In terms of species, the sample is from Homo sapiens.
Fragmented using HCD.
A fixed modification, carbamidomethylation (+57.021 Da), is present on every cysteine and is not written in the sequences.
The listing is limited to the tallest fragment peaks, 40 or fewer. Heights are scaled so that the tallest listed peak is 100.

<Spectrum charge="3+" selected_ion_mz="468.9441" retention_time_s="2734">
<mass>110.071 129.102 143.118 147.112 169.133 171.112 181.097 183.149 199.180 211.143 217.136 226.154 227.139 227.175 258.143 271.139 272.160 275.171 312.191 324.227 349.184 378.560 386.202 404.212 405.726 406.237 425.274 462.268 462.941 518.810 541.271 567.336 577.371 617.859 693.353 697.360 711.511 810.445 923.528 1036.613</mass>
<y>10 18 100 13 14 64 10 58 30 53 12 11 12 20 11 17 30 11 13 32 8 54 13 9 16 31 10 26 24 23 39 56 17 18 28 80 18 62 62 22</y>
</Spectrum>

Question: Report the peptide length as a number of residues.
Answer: A total of 13 residues.

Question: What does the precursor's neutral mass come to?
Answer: 1403.810 Da, i.e. (m/z − 1.00728) × 3.

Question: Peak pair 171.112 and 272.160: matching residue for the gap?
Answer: The distance between the peaks is 101.048, which fits the residue mass of threonine (T), 101.048.

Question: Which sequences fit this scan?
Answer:
* GLTPLLLGVHEQK, very high, 99%

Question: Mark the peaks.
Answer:
110.071  H immonium
129.102  y1-H2O
143.118  a2
147.112  y1
171.112  b2
183.149  int. PL-CO
199.180  int. LL-CO
211.143  int. PL
227.175  int. LL
258.143  y2-NH3
271.139  y4^2
272.160  b3
275.171  y2
312.191  int. LTP
324.227  int. PLL
349.184  y6^2
378.560  y10^3
386.202  y3-H2O
404.212  y3
405.726  y7^2
425.274  int. LTPL
462.268  y8^2
462.941  precursor-H2O^3
518.810  y9^2
541.271  y4
567.336  y10^2
577.371  b6-H2O
617.859  y11^2
697.360  y6
810.445  y7
923.528  y8
1036.613  y9